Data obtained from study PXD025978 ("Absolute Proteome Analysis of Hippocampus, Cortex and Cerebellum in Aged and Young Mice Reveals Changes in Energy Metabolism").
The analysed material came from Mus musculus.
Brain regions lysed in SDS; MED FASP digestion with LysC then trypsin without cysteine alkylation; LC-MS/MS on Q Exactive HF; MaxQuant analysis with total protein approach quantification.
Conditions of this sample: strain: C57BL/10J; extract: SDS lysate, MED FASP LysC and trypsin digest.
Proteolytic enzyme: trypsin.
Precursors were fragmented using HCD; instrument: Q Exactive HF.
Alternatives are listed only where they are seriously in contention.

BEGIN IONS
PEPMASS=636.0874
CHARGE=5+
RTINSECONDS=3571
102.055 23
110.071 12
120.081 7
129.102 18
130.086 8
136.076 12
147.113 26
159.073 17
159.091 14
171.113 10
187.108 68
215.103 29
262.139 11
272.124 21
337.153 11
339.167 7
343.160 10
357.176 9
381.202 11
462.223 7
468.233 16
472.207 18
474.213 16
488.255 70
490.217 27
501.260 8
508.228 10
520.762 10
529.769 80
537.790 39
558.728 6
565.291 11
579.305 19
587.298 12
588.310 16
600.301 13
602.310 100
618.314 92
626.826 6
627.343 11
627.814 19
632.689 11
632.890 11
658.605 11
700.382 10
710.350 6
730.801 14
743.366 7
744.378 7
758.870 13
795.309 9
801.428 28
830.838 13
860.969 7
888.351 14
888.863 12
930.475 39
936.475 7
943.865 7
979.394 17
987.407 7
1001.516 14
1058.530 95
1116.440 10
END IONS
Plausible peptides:
1. RREFITGDVEPTDAESAWHSENEEEDK (probable, 90%)
Calculated mass: 3175.3966 Da; Precursor error: +1.2 ppm; Observed mass: 3175.401 Da
Fragment assignments: Imm-E 102.055, Imm-H 110.071, Imm-F 120.081, y1-H2O 129.102, y1-NH3 130.086, y1 147.113, Imm-W 159.091, y2 262.139, b8²⁺ 488.255, b9²⁺ 537.790, y9²⁺ 558.728, b10²⁺ 602.310, p-NH3⁵⁺ 632.689, p-NH3⁵⁺ 13C 632.890, y17³⁺ 658.605, y12²⁺ 730.801, b13²⁺ 758.870, y13²⁺ 795.309, y14²⁺ 830.838, y15²⁺ 888.351, y8 979.394, y17²⁺ 987.407, y9 1116.440
Probable co-eluting peptide: DVGAETLLHSCK/2 at m/z 636.82, with b2 215.103, b3 272.124, y3 337.153, b4 343.160, b5 472.207, y4 474.213, y5 587.298, y6 700.382, y7 801.428, y8 930.475, b9 936.475, y9 1001.516, y10 1058.530